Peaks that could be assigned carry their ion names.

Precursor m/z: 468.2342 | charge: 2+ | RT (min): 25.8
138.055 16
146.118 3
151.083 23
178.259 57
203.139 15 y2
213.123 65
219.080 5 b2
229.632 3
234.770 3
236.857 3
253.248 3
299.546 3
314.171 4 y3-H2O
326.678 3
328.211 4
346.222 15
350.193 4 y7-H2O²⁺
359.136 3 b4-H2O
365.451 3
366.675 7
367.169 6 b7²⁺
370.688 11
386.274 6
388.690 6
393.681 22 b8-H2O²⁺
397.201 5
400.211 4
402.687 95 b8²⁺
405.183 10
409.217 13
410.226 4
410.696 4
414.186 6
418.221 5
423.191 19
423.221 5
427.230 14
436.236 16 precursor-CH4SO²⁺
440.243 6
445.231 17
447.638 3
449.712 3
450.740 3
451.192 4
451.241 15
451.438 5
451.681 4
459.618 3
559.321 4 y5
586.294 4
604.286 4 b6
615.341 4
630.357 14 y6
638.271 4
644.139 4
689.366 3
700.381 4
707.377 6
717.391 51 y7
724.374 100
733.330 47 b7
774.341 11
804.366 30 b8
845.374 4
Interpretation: AM[Oxidation]SARAEAI
Probability: 0.99
Mods: oxidation on M2
Formula: C37H66N12O14S
Matched intensity: 38%
Stretches of unproven order: A1-M2, R5-A6

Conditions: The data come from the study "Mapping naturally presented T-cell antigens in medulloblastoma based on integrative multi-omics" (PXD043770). The sample was taken from Homo sapiens. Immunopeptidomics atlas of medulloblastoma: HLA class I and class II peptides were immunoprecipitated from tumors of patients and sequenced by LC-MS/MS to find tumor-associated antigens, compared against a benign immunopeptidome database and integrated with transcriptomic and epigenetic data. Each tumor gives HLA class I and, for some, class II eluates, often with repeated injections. Recorded for this sample: material: brain tumor tissue; clinical group: medulloblastoma; extract: HLA class I immunoprecipitation (W6/32). No protease digestion was performed before the peptides were measured. Acquisition: CID on Orbitrap Fusion Lumos.